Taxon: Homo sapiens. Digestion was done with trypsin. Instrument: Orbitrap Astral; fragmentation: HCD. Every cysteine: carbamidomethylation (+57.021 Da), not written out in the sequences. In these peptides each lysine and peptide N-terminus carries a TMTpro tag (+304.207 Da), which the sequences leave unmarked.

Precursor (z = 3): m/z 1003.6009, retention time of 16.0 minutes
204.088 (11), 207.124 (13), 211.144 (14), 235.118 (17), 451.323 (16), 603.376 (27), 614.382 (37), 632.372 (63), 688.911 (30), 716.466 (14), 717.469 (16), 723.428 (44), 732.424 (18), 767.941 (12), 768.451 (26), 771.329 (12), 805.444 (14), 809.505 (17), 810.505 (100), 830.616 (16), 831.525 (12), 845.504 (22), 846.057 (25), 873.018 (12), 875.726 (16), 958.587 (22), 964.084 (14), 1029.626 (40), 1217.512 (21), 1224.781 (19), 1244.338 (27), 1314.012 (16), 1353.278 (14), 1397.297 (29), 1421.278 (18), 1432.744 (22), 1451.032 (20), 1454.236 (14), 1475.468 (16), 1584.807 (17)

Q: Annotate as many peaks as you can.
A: 207.124 = internal PH-CO; 211.144 = internal PL; 235.118 = internal PH; 451.323 = y1; 603.376 = b3; 614.382 = y2; 632.372 = b9++; 688.911 = b10++; 716.466 = b4; 723.428 = b11-H2O++; 732.424 = b11++; 767.941 = b12++; 810.505 = y4; 845.504 = b5; 873.018 = b14++; 958.587 = b6; 1029.626 = b7

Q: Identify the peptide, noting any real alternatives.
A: ANLLEIAPHLSAPLPIMLPVYK
Probability correct: 99%
Alternatives: none close